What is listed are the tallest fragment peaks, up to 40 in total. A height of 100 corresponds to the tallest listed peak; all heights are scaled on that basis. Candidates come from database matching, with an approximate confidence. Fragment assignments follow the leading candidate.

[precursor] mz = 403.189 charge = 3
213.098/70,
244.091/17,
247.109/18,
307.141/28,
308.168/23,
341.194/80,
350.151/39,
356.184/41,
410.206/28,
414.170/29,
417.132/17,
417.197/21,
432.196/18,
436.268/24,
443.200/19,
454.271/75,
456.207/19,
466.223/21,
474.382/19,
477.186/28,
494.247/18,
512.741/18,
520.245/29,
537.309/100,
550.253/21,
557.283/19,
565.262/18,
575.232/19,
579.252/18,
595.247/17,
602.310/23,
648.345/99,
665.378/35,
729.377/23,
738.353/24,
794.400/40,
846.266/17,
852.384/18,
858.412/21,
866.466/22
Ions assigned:
m/z 341.194: y3
m/z 454.271: y4
m/z 729.377: y6
m/z 858.412: y7
m/z 350.151: b3
m/z 436.268: y4-H2O
m/z 537.309: y5-CH4SO
Interpretation: MFAEQM(ox)IGHK
Estimated confidence: high
Modifications: oxidation on M6 | Monoisotopic mass: 1206.5526 Da | Backbone bonds with an ion: 4 of 9 | Protein match: Succinate--CoA ligase [ADP-forming] subunit beta, mitochondrial (SPCC1620.08, O94415) | Protein positions: 100-109 | Observed mass: 1206.545 Da | Order not shown by the fragments: M1-A3, Q5-M6, G8-K10

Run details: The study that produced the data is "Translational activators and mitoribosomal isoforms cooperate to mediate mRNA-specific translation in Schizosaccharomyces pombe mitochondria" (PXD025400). The sample comes from Schizosaccharomyces pombe 927. The protease used was trypsin. These spectra were measured on timsTOF Pro.